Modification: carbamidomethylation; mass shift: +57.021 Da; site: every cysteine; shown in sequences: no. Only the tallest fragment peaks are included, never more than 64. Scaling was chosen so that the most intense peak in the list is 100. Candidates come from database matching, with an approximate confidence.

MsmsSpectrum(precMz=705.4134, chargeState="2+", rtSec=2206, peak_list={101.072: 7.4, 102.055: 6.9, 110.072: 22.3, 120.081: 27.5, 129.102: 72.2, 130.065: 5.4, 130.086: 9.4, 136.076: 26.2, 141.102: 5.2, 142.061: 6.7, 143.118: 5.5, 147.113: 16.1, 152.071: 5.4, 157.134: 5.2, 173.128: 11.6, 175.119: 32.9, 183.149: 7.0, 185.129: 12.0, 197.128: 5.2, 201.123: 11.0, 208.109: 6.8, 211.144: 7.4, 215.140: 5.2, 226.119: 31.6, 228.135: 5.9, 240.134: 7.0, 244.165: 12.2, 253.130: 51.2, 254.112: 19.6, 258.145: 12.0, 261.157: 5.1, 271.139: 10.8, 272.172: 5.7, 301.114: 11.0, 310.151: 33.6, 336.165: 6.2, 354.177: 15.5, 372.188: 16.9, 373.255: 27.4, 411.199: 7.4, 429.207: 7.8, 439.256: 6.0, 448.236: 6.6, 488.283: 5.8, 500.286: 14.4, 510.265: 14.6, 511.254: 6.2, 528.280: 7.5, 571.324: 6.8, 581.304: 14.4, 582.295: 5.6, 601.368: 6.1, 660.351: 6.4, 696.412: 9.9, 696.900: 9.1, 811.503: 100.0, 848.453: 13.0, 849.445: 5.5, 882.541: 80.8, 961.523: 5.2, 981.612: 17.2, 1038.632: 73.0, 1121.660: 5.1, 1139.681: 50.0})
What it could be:
- [+27.9949]-NKTGVAPIIDVVR [70%]
- NK[+27.9949]TGVAPIIDVVR [20%]
Taxon: Mus musculus; Neutral mass: 1408.812 Da
Peak assignments (first sequence): y(1)+ = 175.119, int. PI-CO = 183.149, int. PI = 211.144, int. GVA = 228.135, int. TGV-H2O = 240.134, b(2)-H2O+ = 253.130, b(2)-NH3+ = 254.112, int. TGV = 258.145, b(2)+ = 271.139, b(3)-H2O+ = 354.177, b(3)+ = 372.188, y(3)+ = 373.255, b(4)-H2O+ = 411.199, b(4)+ = 429.207, int. PIID = 439.256, y(4)+ = 488.283, a(5)+ = 500.286, b(5)-H2O+ = 510.265, b(5)-NH3+ = 511.254, b(5)+ = 528.280, b(6)-H2O+ = 581.304, y(5)+ = 601.368, precursor-NH3++ = 696.900, y(7)+ = 811.503, y(8)+ = 882.541, y(9)+ = 981.612, y(10)+ = 1038.632, y(11)-H2O+ = 1121.660, y(11)+ = 1139.681

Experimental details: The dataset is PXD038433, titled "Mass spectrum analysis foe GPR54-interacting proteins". The sample derives from Mus musculus. Experimental condition: strain: RAW264.7; material: macrophage cell line whole-cell lysate; time: 20 minutes; extract: anti-Gpr54 immunoprecipitation, on-bead tryptic digest. Digestion of the proteins employed trypsin. The instrument in this experiment was Q Exactive; ions were fragmented by HCD.